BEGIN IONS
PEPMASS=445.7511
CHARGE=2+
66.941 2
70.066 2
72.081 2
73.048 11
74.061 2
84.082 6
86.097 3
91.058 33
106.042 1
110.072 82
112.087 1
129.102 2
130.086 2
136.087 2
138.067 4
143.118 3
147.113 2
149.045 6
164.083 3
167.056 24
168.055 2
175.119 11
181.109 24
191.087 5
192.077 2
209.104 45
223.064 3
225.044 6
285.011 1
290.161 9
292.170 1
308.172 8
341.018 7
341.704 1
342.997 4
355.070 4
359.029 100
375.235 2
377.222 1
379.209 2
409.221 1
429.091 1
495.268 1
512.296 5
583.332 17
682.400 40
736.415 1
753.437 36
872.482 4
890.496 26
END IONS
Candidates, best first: {"HAVAHTVR": "99%"}
Modified residues: none; Elemental formula: C38H63N15O10; Monoisotopic mass: 889.4882 Da; Precursor mass error: -0.7 ppm; Explained intensity: 57%; Bond coverage: 6 of 7; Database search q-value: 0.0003
Interpreted peaks: 175.119 -> y1 +R; 375.235 -> y3 +TV; 512.296 -> y4 +H; 583.332 -> y5 +A; 292.170 -> y5²⁺; 682.400 -> y6 +V; 341.704 -> y6²⁺; 753.437 -> y7 +A; 377.222 -> y7²⁺; 209.104 -> b2 +HA; 308.172 -> b3 +V; 379.209 -> b4 +A; 495.268 -> y4-NH3; 736.415 -> y7-NH3; 290.161 -> b3-H2O; 181.109 -> a2; 890.496 -> precursor; 409.221 -> internal-VAHT; 72.081 -> imm(V); 74.061 -> imm(T); 110.072 -> imm(H); 112.087 -> imm(R-NH3)

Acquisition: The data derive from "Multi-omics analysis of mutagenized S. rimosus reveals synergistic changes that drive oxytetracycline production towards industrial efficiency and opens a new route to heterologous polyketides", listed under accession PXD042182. Source organism: Streptomyces rimosus subsp. rimosus. Recorded for this sample: material: cells. Proteolytic enzyme: trypsin. Note that the instrument was Q Exactive HF. Where isotope peaks gave a fragment's charge, it was converted to its singly charged m/z.